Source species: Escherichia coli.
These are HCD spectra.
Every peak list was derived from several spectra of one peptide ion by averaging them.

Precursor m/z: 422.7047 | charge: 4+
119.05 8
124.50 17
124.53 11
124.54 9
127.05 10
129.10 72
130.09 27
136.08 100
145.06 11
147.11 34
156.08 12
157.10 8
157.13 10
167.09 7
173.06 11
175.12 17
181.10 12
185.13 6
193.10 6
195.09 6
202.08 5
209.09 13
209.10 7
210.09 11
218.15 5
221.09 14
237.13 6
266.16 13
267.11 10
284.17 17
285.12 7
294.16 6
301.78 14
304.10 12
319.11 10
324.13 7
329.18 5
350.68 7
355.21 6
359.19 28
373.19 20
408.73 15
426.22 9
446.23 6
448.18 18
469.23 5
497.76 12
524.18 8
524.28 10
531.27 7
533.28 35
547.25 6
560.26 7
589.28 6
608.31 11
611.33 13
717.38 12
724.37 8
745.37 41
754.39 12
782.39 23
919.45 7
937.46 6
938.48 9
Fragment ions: 129.10 is y1-H2O; 130.09 is y1-NH3; 136.08 is imm. Y; 145.06 is a2; 147.11 is y1; 173.06 is b2; 266.16 is y2-H2O; 284.17 is y2; 304.10 is b3; 355.21 is y3; 497.76 is y9++; 524.18 is b5; 524.28 is y10-H2O++; 533.28 is y10++; 611.33 is y12++; 724.37 is y7
Top candidate: DGMYGVANRPNGTAHK
How sure: firm
Modified residues: none
Calculated monoisotopic mass: 1686.7896 Da
Share of listed intensity explained: 43%
From protein: Peptidoglycan D,D-transpeptidase MrdA (mrdA, P0AD65)